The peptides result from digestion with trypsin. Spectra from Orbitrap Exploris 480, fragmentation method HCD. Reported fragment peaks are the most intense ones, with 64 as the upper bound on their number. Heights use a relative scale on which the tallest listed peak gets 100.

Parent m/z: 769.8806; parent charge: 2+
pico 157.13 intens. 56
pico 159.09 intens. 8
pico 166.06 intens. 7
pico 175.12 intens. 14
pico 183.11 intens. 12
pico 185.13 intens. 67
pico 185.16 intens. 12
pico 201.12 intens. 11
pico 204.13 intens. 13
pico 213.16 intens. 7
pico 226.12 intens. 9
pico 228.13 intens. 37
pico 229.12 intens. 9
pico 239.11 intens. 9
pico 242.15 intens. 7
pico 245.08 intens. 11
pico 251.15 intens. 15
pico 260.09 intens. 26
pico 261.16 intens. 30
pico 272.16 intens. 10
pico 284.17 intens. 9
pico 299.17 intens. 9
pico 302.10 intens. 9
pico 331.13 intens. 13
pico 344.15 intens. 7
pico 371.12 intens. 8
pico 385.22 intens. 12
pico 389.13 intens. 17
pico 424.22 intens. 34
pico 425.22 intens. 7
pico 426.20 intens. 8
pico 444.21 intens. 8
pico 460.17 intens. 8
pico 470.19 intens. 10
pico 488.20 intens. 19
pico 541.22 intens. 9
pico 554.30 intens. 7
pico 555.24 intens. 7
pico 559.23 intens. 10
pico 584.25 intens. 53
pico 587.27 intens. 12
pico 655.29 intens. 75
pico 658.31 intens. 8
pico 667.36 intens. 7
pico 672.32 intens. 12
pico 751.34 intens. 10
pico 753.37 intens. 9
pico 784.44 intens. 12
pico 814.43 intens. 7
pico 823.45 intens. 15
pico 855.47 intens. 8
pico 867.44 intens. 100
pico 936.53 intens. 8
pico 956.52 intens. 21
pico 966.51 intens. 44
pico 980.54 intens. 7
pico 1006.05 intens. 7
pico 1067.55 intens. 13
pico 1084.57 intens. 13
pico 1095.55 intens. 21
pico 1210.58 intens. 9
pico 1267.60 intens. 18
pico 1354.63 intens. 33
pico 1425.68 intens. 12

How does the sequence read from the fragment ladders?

The precursor has m/z 769.8806 and charge 2+, which gives a neutral mass of 1537.747 Da.

y series (read from the C-terminus; start 19.018, water plus a proton):
y2 204.13: +185.11 = tentatively G + K, order unknown
y3 261.16: +57.03 = G
y4 424.22: +163.06 = Y
y5 584.25: +160.03 = C(+57.02)
y6 655.29: +71.04 = A
y8 867.44: +212.15 = tentatively L/I + V, order unknown
y9 966.51: +99.07 = V
y10 1095.55: +129.04 = E
y11 1210.58: +115.03 = D
y12 1267.60: +57.02 = G
y13 1354.63: +87.03 = S
y14 1425.68: +71.05 = A
From the last y ion to the whole peptide (MH+): 113.07 = L/I

b-ion series, N-terminus onward, starting at 1.007 (a proton):
b2 185.13: +184.12 = tentatively A + L/I, order unknown
b3 272.16: +87.03 = S
b5 444.21: +172.05 = tentatively D + G, order unknown
b7 672.32: +228.11 = tentatively D + L/I, or E + V, or M + P, order unknown

What the steps support is LASGDEV[212.15]AC[Carbamidomethyl]YG[185.11]; they leave the rest open. I and L are not distinguished.

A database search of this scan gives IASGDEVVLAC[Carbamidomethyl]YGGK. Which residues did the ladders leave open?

212.15: VL, 212.152 by calculation
185.11: GK, 185.116 by calculation
The peptide's calculated mass is 1537.745 Da.

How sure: 99%
What each peak is:
867.44: y8
655.29: y6
185.13: b2
157.13: a2
584.25: y5
966.51: y9
424.22: y4
1354.63: y13
261.16: y3
260.09: internal SGD
1095.55: y10
1267.60: y12
389.13: internal SGDE
204.13: y2
331.13: internal ASGD
672.32: b7
1425.68: y14
245.08: internal DE
201.12: internal EV-CO
272.16: b3
753.37: b8-H2O
229.12: internal EV
1210.58: y11
302.10: internal GDE
444.21: b5
426.20: b5-H2O
344.15: internal DEV
213.16: internal VL
555.24: b6-H2O